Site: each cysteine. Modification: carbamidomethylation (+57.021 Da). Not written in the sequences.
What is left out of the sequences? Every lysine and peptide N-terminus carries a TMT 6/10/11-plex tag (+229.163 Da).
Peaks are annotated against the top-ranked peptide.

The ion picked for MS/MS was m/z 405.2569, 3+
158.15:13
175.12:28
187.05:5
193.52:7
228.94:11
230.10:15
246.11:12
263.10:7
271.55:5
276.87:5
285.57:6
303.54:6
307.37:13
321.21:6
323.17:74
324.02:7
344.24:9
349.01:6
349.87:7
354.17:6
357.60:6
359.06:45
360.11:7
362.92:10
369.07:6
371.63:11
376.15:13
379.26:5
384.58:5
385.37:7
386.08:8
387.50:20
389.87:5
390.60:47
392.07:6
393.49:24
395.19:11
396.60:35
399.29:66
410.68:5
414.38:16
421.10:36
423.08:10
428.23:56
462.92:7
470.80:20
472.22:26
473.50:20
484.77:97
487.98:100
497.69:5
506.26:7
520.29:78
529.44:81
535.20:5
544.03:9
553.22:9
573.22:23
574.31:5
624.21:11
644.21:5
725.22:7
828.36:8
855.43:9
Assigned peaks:
175.12: y1
246.11: y2
359.06: y3
472.22: y4
573.22: y5
644.21: y6
323.17: y6++
828.36: y8
386.08: b1
193.52: b1++
285.57: b3++
321.21: b4++
371.63: b5++
855.43: b6
428.23: b6++
484.77: b7++
520.29: b8++
553.22: b3-NH3
399.29: prec-H2O+++
360.11: y3 iso1
574.31: y5 iso1
Sequence: RPSATLIAR
Posterior probability: 75%
Close rivals: AIRDGLLAR (confidence 20%)

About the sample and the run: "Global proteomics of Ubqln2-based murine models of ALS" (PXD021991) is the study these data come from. Species listed for the study: Homo sapiens and Mus musculus. Sample details: material: hippocampus; tmt channels: Ubqln2 knockout and wild type littermates mixed; method: TMT10-plex SPS-MS3, Orbitrap Fusion; fraction: 6. The digest was prepared with trypsin. Peptides were fragmented with CID. Fragment tolerance: 0.5 m/z.